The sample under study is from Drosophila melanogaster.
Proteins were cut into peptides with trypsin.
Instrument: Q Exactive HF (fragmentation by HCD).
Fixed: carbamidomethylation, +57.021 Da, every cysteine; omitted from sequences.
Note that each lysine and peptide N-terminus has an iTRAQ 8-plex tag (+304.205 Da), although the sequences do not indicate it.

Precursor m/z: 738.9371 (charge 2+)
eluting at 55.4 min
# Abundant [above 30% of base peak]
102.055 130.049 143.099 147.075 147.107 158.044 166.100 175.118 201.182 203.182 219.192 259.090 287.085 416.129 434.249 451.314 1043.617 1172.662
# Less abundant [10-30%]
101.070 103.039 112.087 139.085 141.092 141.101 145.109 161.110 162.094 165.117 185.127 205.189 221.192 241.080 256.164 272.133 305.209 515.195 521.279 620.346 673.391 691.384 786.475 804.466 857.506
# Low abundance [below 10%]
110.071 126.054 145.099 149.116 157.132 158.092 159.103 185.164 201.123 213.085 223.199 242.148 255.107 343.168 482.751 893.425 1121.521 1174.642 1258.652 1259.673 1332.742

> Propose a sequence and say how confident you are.
ESVAILSLANR (firm, 99%)

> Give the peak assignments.
m/z 175.118: y1
m/z 673.391: y6
m/z 786.475: y7
m/z 857.506: y8
m/z 1043.617: y10
m/z 434.249: b1
m/z 521.279: b2
m/z 620.346: b3
m/z 691.384: b4
m/z 804.466: b5
m/z 158.092: y1-NH3
m/z 272.133: y2-NH3
m/z 343.168: y3-NH3
m/z 102.055: imm E
m/z 112.087: imm R-NH3
m/z 305.209: whole tag

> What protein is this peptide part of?
Serpin 38F, isoform A (Spn38F, Q9VII7), residues 88 to 98.